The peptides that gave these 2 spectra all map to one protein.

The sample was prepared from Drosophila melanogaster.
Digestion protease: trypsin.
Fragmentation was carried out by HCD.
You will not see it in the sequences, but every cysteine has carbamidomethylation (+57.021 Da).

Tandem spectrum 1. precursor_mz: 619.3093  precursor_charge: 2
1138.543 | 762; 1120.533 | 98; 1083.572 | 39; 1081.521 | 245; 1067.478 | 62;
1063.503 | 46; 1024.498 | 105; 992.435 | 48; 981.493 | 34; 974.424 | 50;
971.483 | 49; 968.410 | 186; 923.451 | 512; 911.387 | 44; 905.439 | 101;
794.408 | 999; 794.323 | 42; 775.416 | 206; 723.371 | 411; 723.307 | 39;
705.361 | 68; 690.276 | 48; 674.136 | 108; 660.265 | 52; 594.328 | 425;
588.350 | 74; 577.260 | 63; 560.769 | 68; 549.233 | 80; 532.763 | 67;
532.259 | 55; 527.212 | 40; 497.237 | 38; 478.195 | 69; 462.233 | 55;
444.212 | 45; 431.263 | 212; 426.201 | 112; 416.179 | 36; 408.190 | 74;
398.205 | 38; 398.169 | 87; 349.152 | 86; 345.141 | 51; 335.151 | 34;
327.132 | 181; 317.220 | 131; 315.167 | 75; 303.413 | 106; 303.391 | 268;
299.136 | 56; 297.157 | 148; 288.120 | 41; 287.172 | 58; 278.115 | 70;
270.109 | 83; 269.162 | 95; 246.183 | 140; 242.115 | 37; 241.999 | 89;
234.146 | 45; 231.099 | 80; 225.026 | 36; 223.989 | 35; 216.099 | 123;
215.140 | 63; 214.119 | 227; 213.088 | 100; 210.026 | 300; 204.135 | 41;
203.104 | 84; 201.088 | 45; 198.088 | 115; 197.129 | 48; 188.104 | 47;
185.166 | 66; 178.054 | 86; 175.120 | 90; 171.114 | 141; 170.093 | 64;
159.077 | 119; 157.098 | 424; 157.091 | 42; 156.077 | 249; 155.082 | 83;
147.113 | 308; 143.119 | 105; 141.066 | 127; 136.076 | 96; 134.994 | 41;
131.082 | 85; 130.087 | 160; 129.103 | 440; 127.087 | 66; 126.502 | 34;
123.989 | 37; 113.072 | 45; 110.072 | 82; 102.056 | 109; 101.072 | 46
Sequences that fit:
1. VGGTEAEYNAVK | 99%
Fragment ions: 102.056 is imm(E), 129.103 is a2, 130.087 is y1-NH3, 131.082 is internal GT-CO, 136.076 is imm(Y), 141.066 is internal GT-H2O, 143.119 is internal AV-CO, 147.113 is y1, 157.098 is b2, 159.077 is internal GT, 171.114 is internal AV, 198.088 is internal GGT-H2O, 201.088 is internal EA, 203.104 is internal TE-CO, 213.088 is internal TE-H2O, 214.119 is b3, 216.099 is internal GGT, 231.099 is internal TE, 246.183 is y2, 270.109 is internal GTE-H2O, 278.115 is internal YN, 287.172 is a4, 288.120 is internal GTE, 297.157 is b4-H2O, 315.167 is b4, 317.220 is y3, 345.141 is internal GGTE, 349.152 is internal YNA, 426.201 is b5-H2O, 431.263 is y4, 444.212 is b5, 462.233 is y8^2+, 478.195 is internal AEYN, 497.237 is b6-H2O, 532.259 is y10-H2O^2+, 532.763 is y10-H2O^2+ M+1, 560.769 is y11-H2O^2+, 594.328 is y5, 705.361 is y6-H2O, 723.371 is y6, 794.408 is y7, 905.439 is y8-H2O, 923.451 is y8, 974.424 is b10-H2O, 992.435 is b10, 1024.498 is y9, 1063.503 is y10-H2O, 1081.521 is y10, 1120.533 is y11-H2O, 1138.543 is y11

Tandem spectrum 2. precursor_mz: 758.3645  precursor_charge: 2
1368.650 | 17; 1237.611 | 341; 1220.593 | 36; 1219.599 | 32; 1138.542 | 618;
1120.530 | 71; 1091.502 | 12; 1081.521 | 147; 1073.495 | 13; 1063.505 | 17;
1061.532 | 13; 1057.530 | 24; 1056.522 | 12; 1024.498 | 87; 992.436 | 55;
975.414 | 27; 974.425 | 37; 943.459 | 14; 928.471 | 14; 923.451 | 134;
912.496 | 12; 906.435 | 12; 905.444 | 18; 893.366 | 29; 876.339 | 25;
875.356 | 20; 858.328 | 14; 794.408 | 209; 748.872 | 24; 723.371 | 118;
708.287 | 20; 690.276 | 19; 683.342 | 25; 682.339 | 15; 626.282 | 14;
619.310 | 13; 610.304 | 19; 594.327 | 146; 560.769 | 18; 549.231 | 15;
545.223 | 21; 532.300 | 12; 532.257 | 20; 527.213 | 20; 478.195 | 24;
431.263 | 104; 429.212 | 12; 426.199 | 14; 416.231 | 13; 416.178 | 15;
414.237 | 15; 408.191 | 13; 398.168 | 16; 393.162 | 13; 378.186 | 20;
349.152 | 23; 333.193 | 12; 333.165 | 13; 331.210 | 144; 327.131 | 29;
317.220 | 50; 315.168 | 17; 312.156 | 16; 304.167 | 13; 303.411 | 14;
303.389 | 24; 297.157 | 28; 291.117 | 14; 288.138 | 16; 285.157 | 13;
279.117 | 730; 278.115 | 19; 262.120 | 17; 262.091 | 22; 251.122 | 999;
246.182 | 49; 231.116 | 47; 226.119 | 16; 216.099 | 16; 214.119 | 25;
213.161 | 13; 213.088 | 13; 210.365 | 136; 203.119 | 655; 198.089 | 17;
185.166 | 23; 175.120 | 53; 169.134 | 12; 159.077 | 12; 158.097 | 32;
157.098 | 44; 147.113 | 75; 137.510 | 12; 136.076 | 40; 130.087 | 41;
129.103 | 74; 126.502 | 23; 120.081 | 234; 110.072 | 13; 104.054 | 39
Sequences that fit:
1. FMVGGTEAEYNAVK | 99%
Fragment ions: 104.054 is imm(M), 120.081 is imm(F), 129.103 is y1-H2O, 130.087 is y1-NH3, 136.076 is imm(Y), 147.113 is y1, 157.098 is internal VG, 159.077 is internal GT, 198.089 is internal GGT-H2O, 214.119 is internal VGG, 216.099 is internal GGT, 231.116 is internal MV, 246.182 is y2, 251.122 is a2, 278.115 is internal YN, 279.117 is b2, 285.157 is internal NAV, 288.138 is internal MVG, 315.168 is internal VGGT, 317.220 is y3, 349.152 is internal YNA, 378.186 is b3, 414.237 is y4-NH3, 431.263 is y4, 478.195 is internal AEYN, 532.257 is y10-H2O^2+, 560.769 is y11-H2O^2+, 594.327 is y5, 610.304 is y12-H2O^2+, 619.310 is y12^2+, 723.371 is y6, 794.408 is y7, 905.444 is y8-H2O, 923.451 is y8, 1024.498 is y9, 1063.505 is y10-H2O, 1081.521 is y10, 1120.530 is y11-H2O, 1138.542 is y11, 1219.599 is y12-H2O, 1220.593 is y12-NH3, 1237.611 is y12, 1368.650 is y13

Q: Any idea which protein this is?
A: 3-hydroxyisobutyrate dehydrogenase, mitochondrial (Hibadh, Q9V8M5).

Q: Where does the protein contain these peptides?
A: FMVGGTEAEYNAVK (160-173), VGGTEAEYNAVK (162-173).

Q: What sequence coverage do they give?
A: The peptides cover 14 of the 324 residues, i.e. 4%.